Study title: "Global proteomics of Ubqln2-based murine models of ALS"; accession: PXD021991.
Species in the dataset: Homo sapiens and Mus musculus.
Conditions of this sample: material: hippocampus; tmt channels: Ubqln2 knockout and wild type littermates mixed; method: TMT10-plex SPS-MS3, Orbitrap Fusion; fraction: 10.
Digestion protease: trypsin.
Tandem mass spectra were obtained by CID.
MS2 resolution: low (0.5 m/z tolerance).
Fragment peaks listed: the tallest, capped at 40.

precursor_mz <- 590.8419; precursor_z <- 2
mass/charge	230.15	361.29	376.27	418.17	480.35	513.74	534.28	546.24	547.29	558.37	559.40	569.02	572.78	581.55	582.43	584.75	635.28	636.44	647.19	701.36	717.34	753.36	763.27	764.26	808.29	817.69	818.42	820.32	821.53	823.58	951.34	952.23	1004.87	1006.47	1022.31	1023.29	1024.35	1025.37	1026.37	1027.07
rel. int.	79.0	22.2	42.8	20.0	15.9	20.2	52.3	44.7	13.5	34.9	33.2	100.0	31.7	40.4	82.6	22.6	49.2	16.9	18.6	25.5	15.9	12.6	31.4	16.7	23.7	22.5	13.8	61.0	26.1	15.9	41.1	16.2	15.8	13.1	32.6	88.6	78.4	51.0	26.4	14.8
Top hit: (+229.16)-MGQTGTK(+229.16) (prob. 98%)
Modified residues: a TMT 6/10/11-plex tag on the N-terminus and a TMT 6/10/11-plex tag on K7 | Formula: C44[13C]8H91N11[15N]2O15S | Monoisotopic mass: 1179.6687 Da | Matched intensity: 31% | Bonds covered: 5 of 6 | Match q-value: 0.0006 | Protein: Cell division cycle protein 27 homolog (Cdc27, A2A6Q5) | Species: Mus musculus | Neutral mass: 1179.669 Da | Order not fixed by the main ion series: G5-T6
Marked peaks:
820.32: y6
534.28: y3
635.28: y4
546.24: b3
376.27: y1
581.55: precursor-H2O++
763.27: y5
361.29: b1
418.17: b2
647.19: b4
636.44: y4 isotope
764.26: y5 isotope
547.29: b3 isotope